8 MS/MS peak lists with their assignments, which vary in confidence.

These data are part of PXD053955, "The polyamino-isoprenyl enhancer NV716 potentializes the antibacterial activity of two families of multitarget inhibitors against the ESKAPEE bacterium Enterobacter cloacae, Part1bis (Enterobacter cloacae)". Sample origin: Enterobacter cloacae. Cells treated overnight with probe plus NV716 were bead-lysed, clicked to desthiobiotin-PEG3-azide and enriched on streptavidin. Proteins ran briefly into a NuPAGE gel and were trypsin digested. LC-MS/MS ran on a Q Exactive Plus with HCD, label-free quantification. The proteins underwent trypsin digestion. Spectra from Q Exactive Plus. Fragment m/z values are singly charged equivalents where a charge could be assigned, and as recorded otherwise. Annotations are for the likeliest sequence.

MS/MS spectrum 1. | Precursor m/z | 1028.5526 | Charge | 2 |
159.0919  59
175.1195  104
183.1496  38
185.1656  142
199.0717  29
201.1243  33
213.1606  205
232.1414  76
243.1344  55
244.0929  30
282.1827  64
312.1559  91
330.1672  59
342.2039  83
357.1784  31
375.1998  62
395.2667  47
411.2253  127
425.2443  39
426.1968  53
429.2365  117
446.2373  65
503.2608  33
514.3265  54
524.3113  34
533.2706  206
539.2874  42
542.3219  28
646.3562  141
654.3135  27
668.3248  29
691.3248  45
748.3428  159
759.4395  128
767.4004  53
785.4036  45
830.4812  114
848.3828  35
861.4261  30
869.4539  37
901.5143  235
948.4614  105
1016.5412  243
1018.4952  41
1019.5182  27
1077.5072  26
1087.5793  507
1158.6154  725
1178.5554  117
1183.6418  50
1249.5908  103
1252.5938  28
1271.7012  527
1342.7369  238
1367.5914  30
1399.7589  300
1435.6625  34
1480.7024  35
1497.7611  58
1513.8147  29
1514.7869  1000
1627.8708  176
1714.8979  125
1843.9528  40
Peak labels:
y1 +R 175.1195
y3 +AE 375.1998
y4 +A 446.2373
y5 +S 533.2706
y6 +L 646.3562
y7 +L 759.4395
y8 +A 830.4812
y9 +A 901.5143
y10 +D 1016.5412
y11 +A 1087.5793
y12 +A 1158.6154
y13 +L 1271.7012
y14 +A 1342.7369
y15 +G 1399.7589
y16 +N[Deamidated] 1514.7869
y17 +L 1627.8708
y18 +S 1714.8979
y19 +E 1843.9528
b2 +VL 213.1606
b3 +E 342.2039
b4 +S 429.2365
b5 +L 542.3219
b8 +N[Deamidated]GA 785.4036
y16-NH3 1497.7611
b4-H2O 411.2253
b5-H2O 524.3113
b8-H2O 767.4004
a2 185.1656
a5 514.3265
internal SL 201.1243
internal LE 243.1344
internal N[Deamidated]GA 244.0929
internal LES-H2O 312.1559
internal LES 330.1672
internal LN[Deamidated]GA 357.1784
Suggested sequence: VLESLN[Deamidated]GALAADAALLSAAER
ID confidence: secure, 99%
Intensity explained: 81% | Order not shown by the fragments: V1-L2, A19-E20

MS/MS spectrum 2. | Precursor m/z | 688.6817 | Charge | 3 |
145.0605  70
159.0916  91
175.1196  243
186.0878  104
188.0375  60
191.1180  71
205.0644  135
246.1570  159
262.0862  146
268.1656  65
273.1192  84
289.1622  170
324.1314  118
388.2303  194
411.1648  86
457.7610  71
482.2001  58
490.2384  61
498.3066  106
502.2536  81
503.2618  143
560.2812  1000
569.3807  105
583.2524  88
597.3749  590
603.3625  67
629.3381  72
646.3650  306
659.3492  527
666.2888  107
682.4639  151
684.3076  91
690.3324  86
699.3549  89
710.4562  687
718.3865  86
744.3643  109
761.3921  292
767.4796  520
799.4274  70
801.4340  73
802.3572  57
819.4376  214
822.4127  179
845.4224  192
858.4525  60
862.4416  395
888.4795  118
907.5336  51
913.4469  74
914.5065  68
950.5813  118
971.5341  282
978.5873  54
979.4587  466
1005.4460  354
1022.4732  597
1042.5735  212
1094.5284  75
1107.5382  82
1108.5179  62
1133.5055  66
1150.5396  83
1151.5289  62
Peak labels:
y1 +R 175.1196
y2 +N 289.1622
y3 +V 388.2303
y5 +SK[Carbamyl] 646.3650
y6 +D 761.3921
y7 +T 862.4416
y8 +C[Carbamidomethyl] 1022.4732
y10 +GA 1150.5396
b4 498.3066
b5 +V 597.3749
b6 +I 710.4562
b7 +G 767.4796
b8 +M[Oxidation] 914.5065
b8^2+ 457.7610
b9 +G 971.5341
b10 +A 1042.5735
y5-NH3 629.3381
y6-NH3 744.3643
y7-NH3 845.4224
y8-NH3 1005.4460
y10-NH3 1133.5055
b9-CH4SO 907.5336
a5 569.3807
a6 682.4639
internal GM[Oxidation] 205.0644
internal C[Carbamidomethyl]T 262.0862
Suggested sequence: LRDIVIGM[Oxidation]GAC[Carbamidomethyl]TDSK[Carbamyl]VNR
ID confidence: probable, 90%
Intensity explained: 55% | Order not shown by the fragments: L1-I4, S14-K15

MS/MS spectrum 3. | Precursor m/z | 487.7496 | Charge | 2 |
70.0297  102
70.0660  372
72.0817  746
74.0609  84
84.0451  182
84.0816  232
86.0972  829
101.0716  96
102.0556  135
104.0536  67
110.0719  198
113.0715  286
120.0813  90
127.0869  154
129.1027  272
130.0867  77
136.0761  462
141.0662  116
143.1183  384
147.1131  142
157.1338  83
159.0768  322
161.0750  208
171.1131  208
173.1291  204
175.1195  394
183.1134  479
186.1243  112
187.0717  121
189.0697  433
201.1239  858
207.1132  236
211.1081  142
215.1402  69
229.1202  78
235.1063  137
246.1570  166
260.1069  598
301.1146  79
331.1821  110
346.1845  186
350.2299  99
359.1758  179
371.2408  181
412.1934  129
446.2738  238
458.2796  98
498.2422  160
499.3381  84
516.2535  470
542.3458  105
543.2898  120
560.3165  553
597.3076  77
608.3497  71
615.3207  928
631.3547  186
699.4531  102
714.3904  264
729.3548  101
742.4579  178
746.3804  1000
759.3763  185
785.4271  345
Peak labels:
y1 +R 175.1195
y2 +A 246.1570
y4 +SL 446.2738
y5 +N 560.3165
y6 +A 631.3547
y7 +N[Deamidated] 746.3804
b2 +EV 229.1202
y5-NH3 543.2898
b2-H2O 211.1081
a1 102.0556
a2 201.1239
internal N[Deamidated]AN 301.1146
imm(V) 72.0817
imm(E-H2O) 84.0451
imm(L/I) 86.0972
Suggested sequence: EVN[Deamidated]ANSLAR
ID confidence: secure, 99%
Intensity explained: 35% | Order not shown by the fragments: E1-V2, S6-L7

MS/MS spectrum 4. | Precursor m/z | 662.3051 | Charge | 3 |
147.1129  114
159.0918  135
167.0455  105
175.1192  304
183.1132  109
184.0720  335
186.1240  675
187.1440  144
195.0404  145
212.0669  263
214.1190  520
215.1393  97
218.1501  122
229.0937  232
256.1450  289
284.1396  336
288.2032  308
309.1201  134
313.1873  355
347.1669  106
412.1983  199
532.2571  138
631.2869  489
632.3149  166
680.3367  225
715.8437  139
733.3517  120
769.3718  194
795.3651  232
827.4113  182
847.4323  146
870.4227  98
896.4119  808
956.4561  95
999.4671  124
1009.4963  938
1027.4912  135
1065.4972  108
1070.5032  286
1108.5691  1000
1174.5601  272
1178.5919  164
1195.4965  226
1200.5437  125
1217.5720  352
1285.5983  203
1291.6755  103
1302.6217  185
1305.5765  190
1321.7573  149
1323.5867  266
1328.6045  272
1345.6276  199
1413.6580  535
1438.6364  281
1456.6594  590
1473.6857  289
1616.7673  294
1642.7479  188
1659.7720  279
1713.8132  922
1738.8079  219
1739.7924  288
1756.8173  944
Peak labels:
y1 +R 175.1192
y3 +GD 347.1669
y5 +NK[Carbamyl] 632.3149
y6 +H 769.3718
y7 +T 870.4227
y8 +E 999.4671
y9 +A 1070.5032
y10 +F 1217.5720
y11 +Q 1345.6276
y12 +Q 1473.6857
y13 +W 1659.7720
y14 +P 1756.8173
b2 +NN 229.0937
y10-NH3 1200.5437
y11-NH3 1328.6045
y12-NH3 1456.6594
y13-NH3 1642.7479
y14-H2O 1738.8079
y14-NH3 1739.7924
b2-NH3 212.0669
b3-NH3 309.1201
internal PWQ 412.1983
imm(W) 159.0918
Suggested sequence: NNPWQQFAETHNK[Carbamyl]GDR
ID confidence: probable, 90%
Intensity explained: 33% | Order not shown by the fragments: N12-K13, G14-D15

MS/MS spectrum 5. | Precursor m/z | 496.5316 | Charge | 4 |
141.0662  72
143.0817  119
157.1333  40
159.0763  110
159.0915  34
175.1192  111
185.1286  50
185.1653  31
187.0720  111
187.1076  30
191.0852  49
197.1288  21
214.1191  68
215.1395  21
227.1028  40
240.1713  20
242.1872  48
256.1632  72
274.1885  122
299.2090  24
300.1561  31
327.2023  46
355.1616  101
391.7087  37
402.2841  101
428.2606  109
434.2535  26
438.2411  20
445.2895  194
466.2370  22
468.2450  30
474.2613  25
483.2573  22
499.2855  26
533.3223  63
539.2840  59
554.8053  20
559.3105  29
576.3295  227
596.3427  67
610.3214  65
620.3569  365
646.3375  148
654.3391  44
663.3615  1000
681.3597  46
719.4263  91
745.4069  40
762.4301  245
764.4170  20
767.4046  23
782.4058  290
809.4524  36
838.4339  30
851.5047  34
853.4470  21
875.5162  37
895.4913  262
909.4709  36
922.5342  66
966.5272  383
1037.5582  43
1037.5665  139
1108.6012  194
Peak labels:
y1 +R 175.1192
y2 +V 274.1885
y3 +K[Carbamyl] 445.2895
y4 +M 576.3295
y5 +S 663.3615
y6 +V 762.4301
y7 +L 875.5162
b2 +GE 187.0720
b3 +L 300.1561
b7 782.4058
b7^2+ 391.7087
b8 +L 895.4913
b9 +A 966.5272
b10 +A 1037.5665
b11 +A 1108.6012
b11^2+ 554.8053
y3-NH3 428.2606
y5-NH3 646.3375
y6-NH3 745.4069
a2 159.0763
internal AA 143.0817
internal LA-CO 157.1333
internal LA 185.1286
internal VS 187.1076
internal AAA 214.1191
internal PE 227.1028
internal LK 242.1872
internal LAAA 327.2023
internal PEQ 355.1616
internal PEQL 468.2450
internal KPEQ 483.2573
internal PEQLA 539.2840
internal PEQLAA 610.3214
Suggested sequence: GELKPEQLAAALVSMK[Carbamyl]VR
ID confidence: probable, 90%
Intensity explained: 74% | Order not shown by the fragments: G1-E2, K4-Q7

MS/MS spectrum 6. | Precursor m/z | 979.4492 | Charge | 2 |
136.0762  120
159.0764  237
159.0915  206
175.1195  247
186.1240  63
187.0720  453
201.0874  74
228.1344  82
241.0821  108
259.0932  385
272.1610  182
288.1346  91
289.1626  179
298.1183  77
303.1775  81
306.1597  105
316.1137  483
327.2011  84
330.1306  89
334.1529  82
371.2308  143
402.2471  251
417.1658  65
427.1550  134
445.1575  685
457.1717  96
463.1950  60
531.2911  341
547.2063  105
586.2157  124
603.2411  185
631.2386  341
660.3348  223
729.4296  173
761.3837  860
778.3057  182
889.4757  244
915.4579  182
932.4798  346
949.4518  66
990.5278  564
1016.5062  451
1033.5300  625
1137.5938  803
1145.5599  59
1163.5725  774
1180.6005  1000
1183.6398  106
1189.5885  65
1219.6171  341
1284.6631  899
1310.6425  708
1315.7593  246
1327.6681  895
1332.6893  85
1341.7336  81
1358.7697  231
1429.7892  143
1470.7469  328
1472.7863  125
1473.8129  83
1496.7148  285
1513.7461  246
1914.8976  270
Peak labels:
y1 +R 175.1195
y2 +N 289.1626
y3 +L 402.2471
y4 +E 531.2911
y5 +E 660.3348
y6 +T 761.3837
y7 +K[Carbamyl] 932.4798
y8 +T 1033.5300
y9 +F 1180.6005
y10 +F 1327.6681
y11 +W 1513.7461
b2 +DA 187.0720
b3 +E 316.1137
b4 +E 445.1575
b5 +W 631.2386
b6 +F 778.3057
y7-NH3 915.4579
y8-NH3 1016.5062
y9-NH3 1163.5725
y10-NH3 1310.6425
y11-NH3 1496.7148
a2 159.0764
a4 417.1658
a5 603.2411
internal AE 201.0874
internal LN 228.1344
internal EE-H2O 241.0821
internal EE 259.0932
internal AEE 330.1306
imm(W) 159.0915
Suggested sequence: DAEEWFFTK[Carbamyl]TEELNR
ID confidence: probable, 90%
Intensity explained: 63% | Order not shown by the fragments: D1-A2

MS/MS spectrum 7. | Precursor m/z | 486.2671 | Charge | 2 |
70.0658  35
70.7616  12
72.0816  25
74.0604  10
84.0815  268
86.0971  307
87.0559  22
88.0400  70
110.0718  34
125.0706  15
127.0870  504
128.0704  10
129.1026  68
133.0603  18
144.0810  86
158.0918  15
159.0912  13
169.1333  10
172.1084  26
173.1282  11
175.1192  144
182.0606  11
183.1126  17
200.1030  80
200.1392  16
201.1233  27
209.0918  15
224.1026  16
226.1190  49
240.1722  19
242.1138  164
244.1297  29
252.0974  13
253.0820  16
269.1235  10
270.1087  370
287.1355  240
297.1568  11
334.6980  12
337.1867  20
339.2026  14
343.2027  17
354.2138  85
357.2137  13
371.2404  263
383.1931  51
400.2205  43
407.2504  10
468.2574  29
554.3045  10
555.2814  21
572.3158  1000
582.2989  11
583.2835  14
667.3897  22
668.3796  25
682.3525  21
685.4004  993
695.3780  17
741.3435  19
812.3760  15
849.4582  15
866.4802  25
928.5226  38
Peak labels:
y1 +R 175.1192
y3 +PV 371.2404
y5 +SN 572.3158
y6 +L 685.4004
y6^2+ 343.2027
b2 +DK[Carbamyl] 287.1355
b3 +L 400.2205
b4^2+ +S 244.1297
y1-NH3 158.0918
y3-NH3 354.2138
y4-NH3 468.2574
y5-H2O 554.3045
y6-H2O 667.3897
y6-NH3 668.3796
b2-H2O 269.1235
b2-NH3 270.1087
b3-NH3 383.1931
b5-H2O 583.2835
a1 88.0400
internal LS-CO 173.1282
internal LS-H2O 183.1126
internal LS 201.1233
imm(P) 70.0658
imm(V) 72.0816
imm(L/I) 86.0971
imm(N) 87.0559
Suggested sequence: DK[Carbamyl]LSNPVR
ID confidence: uncertain, 45%
Alternatives: [Carbamyl]-DKLSNPVR (uncertain, 40%)
Too few site-determining ions to place the modification firmly.

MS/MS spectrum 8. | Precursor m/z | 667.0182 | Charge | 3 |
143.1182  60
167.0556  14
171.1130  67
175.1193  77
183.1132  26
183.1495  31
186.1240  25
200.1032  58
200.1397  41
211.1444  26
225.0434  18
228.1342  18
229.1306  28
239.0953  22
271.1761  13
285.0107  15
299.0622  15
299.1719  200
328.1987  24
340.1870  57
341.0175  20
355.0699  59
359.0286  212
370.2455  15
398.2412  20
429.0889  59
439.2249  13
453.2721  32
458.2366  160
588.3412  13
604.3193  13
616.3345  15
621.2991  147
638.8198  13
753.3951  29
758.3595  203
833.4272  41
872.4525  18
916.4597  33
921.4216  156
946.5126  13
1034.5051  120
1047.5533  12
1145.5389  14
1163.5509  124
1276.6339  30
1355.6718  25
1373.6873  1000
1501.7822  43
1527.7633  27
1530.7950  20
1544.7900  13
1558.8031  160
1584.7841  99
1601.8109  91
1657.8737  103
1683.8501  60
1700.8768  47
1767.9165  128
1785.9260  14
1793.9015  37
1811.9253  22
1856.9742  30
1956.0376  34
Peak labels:
y1 +R 175.1193
y4 +PAD 458.2366
y5 +Y 621.2991
y6 +H 758.3595
y7 +Y 921.4216
y8 +L 1034.5051
y9 +E 1163.5509
y10 +L 1276.6339
y10^2+ 638.8198
y11 +P 1373.6873
y12 +K[Carbamyl] 1544.7900
y13 +G 1601.8109
y14 +V 1700.8768
b2 +VA 171.1130
b3 +Q 299.1719
b4 +V 398.2412
y9-H2O 1145.5389
y11-H2O 1355.6718
y12-NH3 1527.7633
y13-NH3 1584.7841
y14-NH3 1683.8501
y15-NH3 1811.9253
a2 143.1182
a3 271.1761
a4 370.2455
internal PL-CO 183.1495
internal AQ 200.1032
internal QV-CO 200.1397
internal PL 211.1444
internal QV 228.1342
internal GK[Carbamyl] 229.1306
internal VGK[Carbamyl] 328.1987
internal PLE 340.1870
internal PLEL 453.2721
internal PLELY 616.3345
internal PLELYH 753.3951
Suggested sequence: VAQVGK[Carbamyl]PLELYHYPADR
ID confidence: probable, 90%
Intensity explained: 72% | Order not shown by the fragments: V1-A2, P14-D16